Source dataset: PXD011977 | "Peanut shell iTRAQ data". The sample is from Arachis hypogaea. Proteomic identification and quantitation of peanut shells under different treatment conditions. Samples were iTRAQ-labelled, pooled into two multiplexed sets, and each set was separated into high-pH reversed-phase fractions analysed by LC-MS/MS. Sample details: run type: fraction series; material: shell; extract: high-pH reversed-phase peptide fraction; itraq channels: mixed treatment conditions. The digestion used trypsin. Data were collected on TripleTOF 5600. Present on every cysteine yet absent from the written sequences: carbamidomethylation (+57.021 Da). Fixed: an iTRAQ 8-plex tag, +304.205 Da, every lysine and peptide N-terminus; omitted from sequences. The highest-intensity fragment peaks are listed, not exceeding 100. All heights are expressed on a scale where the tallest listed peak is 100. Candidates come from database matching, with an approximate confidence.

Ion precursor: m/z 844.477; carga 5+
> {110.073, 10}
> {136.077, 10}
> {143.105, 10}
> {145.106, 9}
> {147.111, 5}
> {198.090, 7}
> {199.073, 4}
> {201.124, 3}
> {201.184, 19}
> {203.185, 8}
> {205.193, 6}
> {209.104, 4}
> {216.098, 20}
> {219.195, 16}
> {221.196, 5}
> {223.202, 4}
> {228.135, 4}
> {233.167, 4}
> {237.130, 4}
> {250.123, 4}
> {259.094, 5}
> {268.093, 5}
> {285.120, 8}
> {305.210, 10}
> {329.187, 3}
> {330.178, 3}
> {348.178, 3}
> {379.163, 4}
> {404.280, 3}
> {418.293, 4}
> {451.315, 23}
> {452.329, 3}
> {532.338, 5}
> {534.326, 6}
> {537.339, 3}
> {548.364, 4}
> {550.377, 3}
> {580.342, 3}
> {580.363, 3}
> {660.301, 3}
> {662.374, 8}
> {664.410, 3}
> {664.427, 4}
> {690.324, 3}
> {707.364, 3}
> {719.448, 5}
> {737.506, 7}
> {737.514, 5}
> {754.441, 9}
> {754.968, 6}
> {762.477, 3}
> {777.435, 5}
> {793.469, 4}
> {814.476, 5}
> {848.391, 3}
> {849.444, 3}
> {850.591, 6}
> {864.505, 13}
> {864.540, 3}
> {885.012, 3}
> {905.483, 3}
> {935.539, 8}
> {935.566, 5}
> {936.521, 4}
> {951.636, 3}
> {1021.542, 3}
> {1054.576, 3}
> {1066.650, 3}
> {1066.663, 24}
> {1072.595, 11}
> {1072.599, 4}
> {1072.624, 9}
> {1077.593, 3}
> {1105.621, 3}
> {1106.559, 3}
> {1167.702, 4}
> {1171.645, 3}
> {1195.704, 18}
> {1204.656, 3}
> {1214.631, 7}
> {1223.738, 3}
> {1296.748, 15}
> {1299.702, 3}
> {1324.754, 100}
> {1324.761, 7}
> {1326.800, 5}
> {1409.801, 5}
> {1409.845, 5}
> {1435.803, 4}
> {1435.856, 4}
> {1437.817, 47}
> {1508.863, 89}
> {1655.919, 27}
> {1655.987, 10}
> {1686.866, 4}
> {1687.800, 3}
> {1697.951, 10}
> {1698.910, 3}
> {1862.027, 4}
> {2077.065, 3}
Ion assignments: 110.073 = immonium H; 136.077 = immonium Y; 201.124 = IS internal; 216.098 = SQ internal; 305.210 = intact tag; 451.315 = y1; 550.377 = y2; 664.427 = y3; 737.514 = b1; 793.469 = y4; 850.591 = b2; 864.505 = y5; 885.012 = b10++; 935.539 = y6; 951.636 = b3; 1054.576 = y7-H2O; 1066.663 = b4; 1072.599 = y7; 1167.702 = a5; 1171.645 = y8; 1195.704 = b5; 1296.748 = a6; 1299.702 = y9; 1324.754 = b6; 1437.817 = b7; 1508.863 = b8; 1655.919 = b9; 1698.910 = y13; 1862.027 = y14; 2077.065 = y16
Possible identities:
1. KLTDEEIAFISQSATNYTNLAQVHAAENVK [confident, 99%]
Modifications: only the fixed ones; Molecular formula: C165[13C]21H301N48[15N]3O59; Calculated mass: 4217.2736 Da; Intensity explained: 57%; Bonds covered: 22 of 29; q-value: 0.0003; Organism: Arachis hypogaea; Neutral mass: 4217.349 Da